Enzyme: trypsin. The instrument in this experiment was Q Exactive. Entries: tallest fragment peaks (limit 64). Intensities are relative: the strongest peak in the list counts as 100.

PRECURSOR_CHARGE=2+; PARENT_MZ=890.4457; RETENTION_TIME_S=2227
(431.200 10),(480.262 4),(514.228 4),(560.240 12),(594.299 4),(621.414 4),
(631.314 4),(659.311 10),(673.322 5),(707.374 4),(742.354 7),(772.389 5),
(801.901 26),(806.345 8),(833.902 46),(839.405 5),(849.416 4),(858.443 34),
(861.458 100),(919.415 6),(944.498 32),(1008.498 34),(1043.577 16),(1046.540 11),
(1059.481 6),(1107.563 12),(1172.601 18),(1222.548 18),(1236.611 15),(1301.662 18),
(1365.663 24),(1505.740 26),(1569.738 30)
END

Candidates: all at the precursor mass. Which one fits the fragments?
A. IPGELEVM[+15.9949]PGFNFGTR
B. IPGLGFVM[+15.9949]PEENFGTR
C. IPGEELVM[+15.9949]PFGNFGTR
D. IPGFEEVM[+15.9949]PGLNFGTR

IPGFEEVM[+15.9949]PGLNFGTR, choice D.

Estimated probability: 0.99
Marked peaks:
y4: 480.262
int. PGFEE: 560.240
y5: 594.299
b6: 673.322
y6: 707.374
b7: 772.389
y15-CH4SO(2+): 801.901
y15(2+): 833.902
prec-CH4SO(2+): 858.443
y8: 861.458
b8: 919.415
y9-CH4SO: 944.498
y9: 1008.498
y10: 1107.563
y11-CH4SO: 1172.601
y11: 1236.611
y12: 1365.663
y14-CH4SO: 1505.740
y14: 1569.738